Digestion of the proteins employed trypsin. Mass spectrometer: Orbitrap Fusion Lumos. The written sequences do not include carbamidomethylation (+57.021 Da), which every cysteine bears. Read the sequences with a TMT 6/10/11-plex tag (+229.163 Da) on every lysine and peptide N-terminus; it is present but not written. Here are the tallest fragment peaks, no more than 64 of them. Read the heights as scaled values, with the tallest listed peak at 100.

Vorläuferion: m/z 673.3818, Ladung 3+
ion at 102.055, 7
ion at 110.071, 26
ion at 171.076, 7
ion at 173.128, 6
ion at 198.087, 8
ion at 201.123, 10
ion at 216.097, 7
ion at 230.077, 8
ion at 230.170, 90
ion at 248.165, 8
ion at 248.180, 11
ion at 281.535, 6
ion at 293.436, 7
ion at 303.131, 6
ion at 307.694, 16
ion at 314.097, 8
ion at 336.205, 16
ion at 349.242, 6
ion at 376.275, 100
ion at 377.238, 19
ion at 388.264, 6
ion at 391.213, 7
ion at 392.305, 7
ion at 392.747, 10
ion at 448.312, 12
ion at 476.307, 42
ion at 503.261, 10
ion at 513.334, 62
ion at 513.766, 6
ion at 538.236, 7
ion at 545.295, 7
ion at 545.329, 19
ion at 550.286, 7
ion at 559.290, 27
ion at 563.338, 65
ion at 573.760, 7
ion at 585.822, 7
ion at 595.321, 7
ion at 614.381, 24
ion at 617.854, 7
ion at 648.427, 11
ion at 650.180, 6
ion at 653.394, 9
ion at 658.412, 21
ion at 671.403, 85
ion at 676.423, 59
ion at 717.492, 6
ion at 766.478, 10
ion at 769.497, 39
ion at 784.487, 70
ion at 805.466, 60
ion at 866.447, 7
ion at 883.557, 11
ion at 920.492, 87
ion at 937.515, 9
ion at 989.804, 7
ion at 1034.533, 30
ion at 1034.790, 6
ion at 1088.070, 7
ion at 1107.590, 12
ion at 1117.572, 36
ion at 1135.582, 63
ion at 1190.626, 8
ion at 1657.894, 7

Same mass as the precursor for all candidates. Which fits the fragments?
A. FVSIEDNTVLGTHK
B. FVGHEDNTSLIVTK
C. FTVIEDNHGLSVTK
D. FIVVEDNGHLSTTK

A
Number of matched b and y ions: 17 for A, 3 for B, 2 for C and 2 for D.

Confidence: 99%
What each peak is: E immonium 102.055; H immonium 110.071; internal-SI-CO 173.128; internal-NT-H2O 198.087; internal-SI 201.123; internal-NT 216.097; internal-DN 230.077; cleaved tag 230.170; y3^2 307.694; y4^2 336.205; a1 349.242; y1 376.275; b1 377.238; y5^2 392.747; a2 448.312; b2 476.307; y2 513.334; b3-H2O 545.329; b3 563.338; y3 614.381; a4 648.427; y4-H2O 653.394; b4-H2O 658.412; y4 671.403; b4 676.423; y5-H2O 766.478; y5 784.487; b5 805.466; y6 883.557; b6 920.492; b7 1034.533; a8 1107.590; b8-H2O 1117.572; b8 1135.582